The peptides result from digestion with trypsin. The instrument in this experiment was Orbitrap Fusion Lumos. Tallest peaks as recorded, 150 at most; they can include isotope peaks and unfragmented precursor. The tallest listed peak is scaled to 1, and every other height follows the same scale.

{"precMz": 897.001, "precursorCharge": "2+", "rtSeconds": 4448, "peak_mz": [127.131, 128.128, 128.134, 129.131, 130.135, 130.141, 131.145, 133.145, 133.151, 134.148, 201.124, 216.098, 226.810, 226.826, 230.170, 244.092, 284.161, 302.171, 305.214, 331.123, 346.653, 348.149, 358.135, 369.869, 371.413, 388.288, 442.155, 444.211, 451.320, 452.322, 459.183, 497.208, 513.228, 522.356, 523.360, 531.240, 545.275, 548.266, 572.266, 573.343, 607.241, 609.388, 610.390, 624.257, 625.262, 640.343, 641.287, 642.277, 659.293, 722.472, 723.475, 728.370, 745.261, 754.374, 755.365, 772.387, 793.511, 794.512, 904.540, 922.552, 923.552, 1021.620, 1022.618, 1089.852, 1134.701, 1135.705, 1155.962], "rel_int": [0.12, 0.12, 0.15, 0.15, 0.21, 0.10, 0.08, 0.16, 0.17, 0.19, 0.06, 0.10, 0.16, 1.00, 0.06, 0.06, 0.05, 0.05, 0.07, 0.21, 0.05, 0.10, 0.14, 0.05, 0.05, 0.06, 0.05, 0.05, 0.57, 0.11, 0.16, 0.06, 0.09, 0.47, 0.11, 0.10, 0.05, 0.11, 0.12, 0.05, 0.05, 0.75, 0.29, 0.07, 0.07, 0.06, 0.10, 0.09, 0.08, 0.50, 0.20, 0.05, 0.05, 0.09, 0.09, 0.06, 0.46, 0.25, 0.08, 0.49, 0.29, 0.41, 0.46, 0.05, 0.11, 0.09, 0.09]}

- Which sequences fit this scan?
  SLTNDQIVEALSAK(tmtpro) (0.99)

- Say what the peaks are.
  * 127.13 = reporter ion
* 128.13 = reporter ion
* 128.13 = reporter ion
* 129.13 = reporter ion
* 130.14 = reporter ion
* 130.14 = reporter ion
* 131.15 = reporter ion
* 133.15 = reporter ion
* 133.15 = reporter ion
* 134.15 = reporter ion
* 201.12 = b2
* 216.10 = TN internal
* 244.09 = DQ internal
* 284.16 = b3-H2O
* 302.17 = b3
* 305.21 = cleaved tag
* 331.12 = TND internal
* 358.14 = NDQ internal
* 444.21 = LTND internal
* 451.32 = y1
* 452.32 = y1 13C
* 459.18 = TNDQ internal
* 513.23 = b5-H2O
* 522.36 = y2
* 523.36 = y2 13C
* 531.24 = b5
* 609.39 = y3
* 610.39 = y3 13C
* 641.29 = b6-H2O
* 642.28 = b6-NH3
* 659.29 = b6
* 722.47 = y4
* 723.48 = y4 13C
* 754.37 = b7-H2O
* 755.37 = b7-NH3
* 772.39 = b7
* 793.51 = y5
* 794.51 = y5 13C
* 904.54 = y6-H2O
* 922.55 = y6
* 923.55 = y6 13C
* 1021.62 = y7
* 1022.62 = y7 13C
* 1134.70 = y8
* 1135.71 = y8 13C

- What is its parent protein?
  Large ribosomal subunit protein bL12 (rplL, Q6MJ06), residues 2 to 15.

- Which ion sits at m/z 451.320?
  m/z 451.320 is labelled y1, which refers to the last residue (K), charge 1+.